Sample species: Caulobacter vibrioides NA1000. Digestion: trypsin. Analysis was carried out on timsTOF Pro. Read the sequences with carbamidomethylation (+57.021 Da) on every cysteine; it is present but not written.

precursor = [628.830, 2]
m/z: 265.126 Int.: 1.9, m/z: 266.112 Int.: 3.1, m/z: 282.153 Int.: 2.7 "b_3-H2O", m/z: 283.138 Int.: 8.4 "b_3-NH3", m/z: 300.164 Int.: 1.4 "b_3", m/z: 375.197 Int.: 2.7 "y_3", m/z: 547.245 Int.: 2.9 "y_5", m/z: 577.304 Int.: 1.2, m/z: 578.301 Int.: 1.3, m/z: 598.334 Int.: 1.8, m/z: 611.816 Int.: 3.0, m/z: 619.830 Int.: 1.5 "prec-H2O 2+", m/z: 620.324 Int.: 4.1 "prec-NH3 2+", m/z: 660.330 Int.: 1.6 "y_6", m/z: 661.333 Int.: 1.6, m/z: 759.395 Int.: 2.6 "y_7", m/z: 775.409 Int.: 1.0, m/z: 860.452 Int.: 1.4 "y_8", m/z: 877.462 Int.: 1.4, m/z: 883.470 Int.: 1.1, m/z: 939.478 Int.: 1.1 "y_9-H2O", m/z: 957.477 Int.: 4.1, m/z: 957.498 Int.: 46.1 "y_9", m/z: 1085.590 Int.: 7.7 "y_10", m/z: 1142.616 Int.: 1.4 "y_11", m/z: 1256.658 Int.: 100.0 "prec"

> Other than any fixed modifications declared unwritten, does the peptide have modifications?
No, there is none to report.

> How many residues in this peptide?
Number of residues: 12.

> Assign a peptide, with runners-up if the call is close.
NGKPTVLGDEAR 0.99

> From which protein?
Intermediate filament-like cell shape determinant creS (creS, A0A0H3CD98), residues 13 to 24.

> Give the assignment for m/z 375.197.
The ion y_3 gives the peak at m/z 375.197; it corresponds to the last 3 residues (EAR), charge 1+.

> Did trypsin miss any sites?
None.

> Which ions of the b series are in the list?
b3.